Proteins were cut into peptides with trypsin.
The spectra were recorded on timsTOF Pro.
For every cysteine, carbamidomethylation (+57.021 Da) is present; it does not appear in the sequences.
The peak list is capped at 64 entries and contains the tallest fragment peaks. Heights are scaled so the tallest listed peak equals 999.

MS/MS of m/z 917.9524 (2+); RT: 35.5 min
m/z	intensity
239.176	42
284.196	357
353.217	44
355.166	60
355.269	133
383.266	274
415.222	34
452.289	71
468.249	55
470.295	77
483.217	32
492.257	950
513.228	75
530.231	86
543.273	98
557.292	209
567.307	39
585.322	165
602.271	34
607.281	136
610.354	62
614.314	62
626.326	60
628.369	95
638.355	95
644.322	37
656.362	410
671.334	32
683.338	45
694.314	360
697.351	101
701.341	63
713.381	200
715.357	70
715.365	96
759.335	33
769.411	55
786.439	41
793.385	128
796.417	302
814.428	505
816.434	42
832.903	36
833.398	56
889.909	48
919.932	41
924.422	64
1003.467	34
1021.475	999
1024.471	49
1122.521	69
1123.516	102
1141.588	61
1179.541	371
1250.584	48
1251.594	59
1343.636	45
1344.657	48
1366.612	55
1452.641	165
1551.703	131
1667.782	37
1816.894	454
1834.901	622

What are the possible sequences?
VALVSDAGTPMVSDPGYR
Chance of being right: 0.99

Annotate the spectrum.
b3: 284.196
a4: 355.269
b4: 383.266
b5-H2O: 452.289
b5: 470.295
y4: 492.257
b6-H2O: 567.307
b6: 585.322
y5: 607.281
a7: 628.369
b7-H2O: 638.355
b7: 656.362
y6: 694.314
b8: 713.381
a9: 786.439
y7: 793.385
b9-H2O: 796.417
b9: 814.428
y16^2+: 832.903
y16^2+ iso1: 833.398
y8: 924.422
y9-H2O: 1003.467
y9: 1021.475
y10: 1122.521
b12: 1141.588
y11: 1179.541
y12: 1250.584
y12 iso1: 1251.594
b14: 1343.636
y14: 1452.641
y15: 1551.703
parent: 1834.901

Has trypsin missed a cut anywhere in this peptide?
Missed sites: 0.

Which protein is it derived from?
Ribosomal RNA small subunit methyltransferase I (rsmI, A0A0H3C5A7), residues 92 to 109.

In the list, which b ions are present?
b3, b4, b5, b6, b7, b8, b9, b12 and b14.